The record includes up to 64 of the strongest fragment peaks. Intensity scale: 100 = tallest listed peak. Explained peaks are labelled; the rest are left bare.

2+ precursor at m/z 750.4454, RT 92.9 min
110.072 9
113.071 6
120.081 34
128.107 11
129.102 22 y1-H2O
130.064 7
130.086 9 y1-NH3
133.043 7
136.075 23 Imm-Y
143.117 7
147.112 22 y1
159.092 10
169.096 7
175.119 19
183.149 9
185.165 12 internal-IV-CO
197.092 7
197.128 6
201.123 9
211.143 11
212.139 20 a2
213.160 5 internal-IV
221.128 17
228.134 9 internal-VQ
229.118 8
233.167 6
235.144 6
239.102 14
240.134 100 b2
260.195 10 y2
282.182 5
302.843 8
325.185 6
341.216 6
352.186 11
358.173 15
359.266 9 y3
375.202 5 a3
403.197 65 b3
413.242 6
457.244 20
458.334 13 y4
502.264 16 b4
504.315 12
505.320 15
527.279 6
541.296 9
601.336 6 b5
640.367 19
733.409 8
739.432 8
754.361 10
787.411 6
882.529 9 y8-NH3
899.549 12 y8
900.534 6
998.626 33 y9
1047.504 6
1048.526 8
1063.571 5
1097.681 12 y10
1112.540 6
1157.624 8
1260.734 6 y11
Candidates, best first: {"[Delta:H(2)C(2)]-VNYVVQEAIVVIK": "90%"}
Precursor mass error: +0.2 ppm | Bond coverage: 8 of 12 | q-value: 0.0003 | Source protein: AP-1 complex subunit beta-1 (Ap1b1, O35643) | Measured neutral mass: 1498.876 Da | Order taken from the database: V1-N2, Q6-I9

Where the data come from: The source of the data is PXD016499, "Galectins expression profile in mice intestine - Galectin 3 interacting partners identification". Source species: Mus musculus. Conditions of this sample: strain: C57BL/6; material: jejunum enterocytes. The proteins had been digested by trypsin. MS2 fragmentation method: HCD.